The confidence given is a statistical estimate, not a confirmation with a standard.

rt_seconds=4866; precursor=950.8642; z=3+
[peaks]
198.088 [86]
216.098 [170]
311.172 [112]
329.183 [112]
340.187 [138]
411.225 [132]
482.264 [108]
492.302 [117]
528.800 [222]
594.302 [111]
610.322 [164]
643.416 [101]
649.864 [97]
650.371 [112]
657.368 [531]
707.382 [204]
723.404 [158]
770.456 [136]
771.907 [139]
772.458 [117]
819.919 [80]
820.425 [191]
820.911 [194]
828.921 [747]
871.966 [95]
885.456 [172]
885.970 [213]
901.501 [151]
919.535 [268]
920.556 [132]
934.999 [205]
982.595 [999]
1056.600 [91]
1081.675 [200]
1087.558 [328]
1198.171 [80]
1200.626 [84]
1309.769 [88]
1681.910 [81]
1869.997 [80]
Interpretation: NTIQHILVHIENEDIVPLEAAQLLK, probability 99%
Error: +2.0 ppm
Explained intensity: 65%
Cleavages seen: 14 of 24
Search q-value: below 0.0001
Observed mass: 2849.571 Da
Matched peaks: 198.088 [b2-H2O]; 216.098 [b2]; 311.172 [b3-H2O]; 329.183 [b3]; 340.187 [int(PLE)]; 411.225 [int(PLEA)]; 482.264 [int(PLEAA)]; 528.800 [b9++]; 594.302 [b5]; 610.322 [int(PLEAAQ)]; 643.416 [y6]; 649.864 [b11++]; 650.371 [b11++ M+1]; 707.382 [b6]; 772.458 [y7]; 819.919 [b14-H2O++]; 828.921 [b14++]; 885.456 [b15++]; 919.535 [b8]; 934.999 [b16++]; 982.595 [y9]; 1056.600 [b9]; 1081.675 [y10]; 1309.769 [y12]; 1681.910 [y15]

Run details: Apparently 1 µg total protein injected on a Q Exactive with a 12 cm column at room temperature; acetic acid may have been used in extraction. Proteins were subjected to digestion with trypsin. Note that fragmentation was by HCD.